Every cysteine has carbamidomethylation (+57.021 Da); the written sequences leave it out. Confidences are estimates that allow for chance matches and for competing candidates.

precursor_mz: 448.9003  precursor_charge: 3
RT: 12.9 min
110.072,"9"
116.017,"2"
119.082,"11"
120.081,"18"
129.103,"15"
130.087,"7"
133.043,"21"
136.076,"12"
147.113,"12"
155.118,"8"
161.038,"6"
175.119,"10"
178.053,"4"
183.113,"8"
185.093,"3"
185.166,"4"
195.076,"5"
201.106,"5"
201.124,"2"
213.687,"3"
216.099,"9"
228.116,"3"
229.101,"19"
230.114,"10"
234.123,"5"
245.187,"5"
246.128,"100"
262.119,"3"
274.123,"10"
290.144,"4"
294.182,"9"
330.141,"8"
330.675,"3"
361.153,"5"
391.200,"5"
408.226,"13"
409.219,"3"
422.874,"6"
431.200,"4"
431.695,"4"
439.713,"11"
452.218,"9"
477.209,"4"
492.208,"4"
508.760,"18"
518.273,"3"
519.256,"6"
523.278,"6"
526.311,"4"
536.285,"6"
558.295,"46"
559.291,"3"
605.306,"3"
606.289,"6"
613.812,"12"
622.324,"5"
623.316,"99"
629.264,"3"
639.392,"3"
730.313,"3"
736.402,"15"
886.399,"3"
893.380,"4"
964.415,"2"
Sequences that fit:
1) TQVLNEAERER, firm
Theoretical neutral mass: 1343.6793 Da
Precursor mass error: -0.2 ppm
Share of listed intensity explained: 17%
Backbone bonds with an ion: 6 of 10
Observed mass: 1343.679 Da
Cleavage: one end was not made by the enzyme
Order not fixed by the main ion series: N5-E6, A7-E10
Peak annotations:
- 175.119: y1
- 330.675: y5++
- 452.218: y7++
- 508.760: y8++
- 558.295: y9++
- 622.324: y10++
- 230.114: b2
- 886.399: y7-NH3
- 613.812: y10-NH3++

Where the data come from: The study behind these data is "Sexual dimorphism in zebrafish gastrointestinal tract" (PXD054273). The sample derives from Danio rerio. Sample details: material: gastrointestinal tract. Proteolysis was carried out with trypsin. These are HCD spectra acquired on Q Exactive HF.